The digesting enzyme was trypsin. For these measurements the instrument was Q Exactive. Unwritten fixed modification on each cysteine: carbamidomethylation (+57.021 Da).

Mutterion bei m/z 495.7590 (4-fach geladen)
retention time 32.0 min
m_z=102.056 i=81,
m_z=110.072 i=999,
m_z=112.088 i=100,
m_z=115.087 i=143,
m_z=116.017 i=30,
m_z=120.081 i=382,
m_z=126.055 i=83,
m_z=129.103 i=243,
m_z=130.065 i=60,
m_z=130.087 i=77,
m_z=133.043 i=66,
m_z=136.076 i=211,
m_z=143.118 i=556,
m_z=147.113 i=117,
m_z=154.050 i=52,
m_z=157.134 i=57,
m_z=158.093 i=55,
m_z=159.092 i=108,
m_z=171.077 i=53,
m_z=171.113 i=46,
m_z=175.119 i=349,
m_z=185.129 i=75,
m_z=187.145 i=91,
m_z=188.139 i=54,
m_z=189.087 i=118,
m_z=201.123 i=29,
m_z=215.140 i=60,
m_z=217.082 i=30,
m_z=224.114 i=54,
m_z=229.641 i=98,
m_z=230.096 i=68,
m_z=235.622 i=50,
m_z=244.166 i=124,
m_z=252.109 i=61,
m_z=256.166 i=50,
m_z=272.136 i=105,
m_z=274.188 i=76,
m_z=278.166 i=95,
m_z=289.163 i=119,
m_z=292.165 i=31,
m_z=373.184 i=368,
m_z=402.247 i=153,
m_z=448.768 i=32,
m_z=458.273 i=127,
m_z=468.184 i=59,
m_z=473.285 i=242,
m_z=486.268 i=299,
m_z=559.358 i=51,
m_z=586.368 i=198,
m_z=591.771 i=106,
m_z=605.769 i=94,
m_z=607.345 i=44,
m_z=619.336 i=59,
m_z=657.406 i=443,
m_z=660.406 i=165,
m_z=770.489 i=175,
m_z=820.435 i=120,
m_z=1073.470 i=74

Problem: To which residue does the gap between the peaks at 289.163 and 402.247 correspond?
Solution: Measured gap 113.084 versus residue mass 113.084: a match to leucine or isoleucine (L/I).

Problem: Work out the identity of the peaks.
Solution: H immonium at 110.072, y6+ at 657.406, b3+ at 373.184, y1+ at 175.119, b4+ at 486.268, y4+ at 473.285, y5+ at 586.368, y7+ at 770.489, y3+ at 402.247, a4+ at 458.273, y2+ at 289.163, a2+ at 189.087, y2-NH3+ at 272.136, R-NH3 immonium at 112.088, b10++ at 605.769, E immonium at 102.056, internal-LA at 185.129, b9+ at 1073.470, C(cam) immonium at 133.043, internal-NH at 252.109, internal-SENH at 468.184, y11++ at 619.336, internal-LA-CO at 157.134, y1-NH3+ at 158.093, internal-NH-CO at 224.114, internal-ALA at 256.166, b5++ at 292.165, b2+ at 217.082

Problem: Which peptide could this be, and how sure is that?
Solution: SERLPCSENHLALALNR (very high)

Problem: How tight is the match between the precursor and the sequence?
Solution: The m/z should be 495.7574 in theory, so the error is +3.1 ppm.

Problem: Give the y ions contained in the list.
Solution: y1, y2, y3, y4, y5, y6, y7 and y11.

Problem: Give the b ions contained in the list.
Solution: b2, b3, b4, b5, b9 and b10.